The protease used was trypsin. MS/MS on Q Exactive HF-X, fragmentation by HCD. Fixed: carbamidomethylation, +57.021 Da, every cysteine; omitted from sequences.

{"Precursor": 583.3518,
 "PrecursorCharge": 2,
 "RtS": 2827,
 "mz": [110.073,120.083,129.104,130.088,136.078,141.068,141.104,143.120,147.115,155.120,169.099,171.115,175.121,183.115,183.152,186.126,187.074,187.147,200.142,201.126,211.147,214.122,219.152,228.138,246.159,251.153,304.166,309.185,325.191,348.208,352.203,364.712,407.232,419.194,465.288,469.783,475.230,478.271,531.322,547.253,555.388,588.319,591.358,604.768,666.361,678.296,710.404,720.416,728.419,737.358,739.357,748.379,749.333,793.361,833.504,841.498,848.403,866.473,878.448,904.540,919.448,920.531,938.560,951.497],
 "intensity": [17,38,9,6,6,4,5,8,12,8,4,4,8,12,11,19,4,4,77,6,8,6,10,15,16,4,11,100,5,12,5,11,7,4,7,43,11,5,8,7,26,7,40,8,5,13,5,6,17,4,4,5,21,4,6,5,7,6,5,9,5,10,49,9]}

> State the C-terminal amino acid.
Lysine [K].

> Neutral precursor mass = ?
That works out to 1164.689 Da: (m/z − 1.00728) × 2.

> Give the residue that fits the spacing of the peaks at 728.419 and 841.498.
The interval measures 113.079 and matches leucine or isoleucine (L/I), residue mass 113.084.

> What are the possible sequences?
NLPLHPLSFK (good, 90%)

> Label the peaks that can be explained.
110.073 imm(H)
120.083 imm(F)
129.104 y1-H2O+
130.088 y1-NH3+
147.115 y1+
183.115 int LS-H2O
183.152 int LP-CO
200.142 a2+
201.126 int LS
211.147 int LP
228.138 b2+
251.153 int LH
325.191 b3+
348.208 int PLH
364.712 y6++
469.783 y8++
591.358 y5+
710.404 y6-H2O+
728.419 y6+
841.498 y7+
938.560 y8+

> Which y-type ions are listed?
y1, y5, y6, y7 and y8.